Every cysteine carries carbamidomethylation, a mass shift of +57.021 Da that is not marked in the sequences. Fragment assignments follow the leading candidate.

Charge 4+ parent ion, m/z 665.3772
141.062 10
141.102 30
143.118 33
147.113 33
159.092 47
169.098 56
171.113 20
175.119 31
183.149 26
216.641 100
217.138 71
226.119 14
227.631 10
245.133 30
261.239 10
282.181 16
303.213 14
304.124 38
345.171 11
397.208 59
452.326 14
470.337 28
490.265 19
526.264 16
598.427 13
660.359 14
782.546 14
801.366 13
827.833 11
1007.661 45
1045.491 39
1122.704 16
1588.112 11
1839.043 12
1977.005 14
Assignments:
mz,ion
147.11,y1
470.34,y4
598.43,y5
782.55,y7
1007.66,y9
1122.70,y10
245.13,b2
1045.49,b8
452.33,y4-H2O
217.14,a2
282.18,internal LPA
397.21,internal PALD
159.09,imm. W
Best hit: MIWWANKDPLPALDPQAIKPILK (good)
Mods: none
Elemental formula: C127H200N30O30S
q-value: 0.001
Observed mass: 2657.480 Da

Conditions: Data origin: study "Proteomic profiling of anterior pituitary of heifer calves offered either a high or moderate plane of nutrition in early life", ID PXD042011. The material is from Bos taurus. Sample conditions: material: anterior pituitary; time: 21 weeks of age. enzyme=trypsin. Instrument = Q Exactive HF; fragmentation = HCD.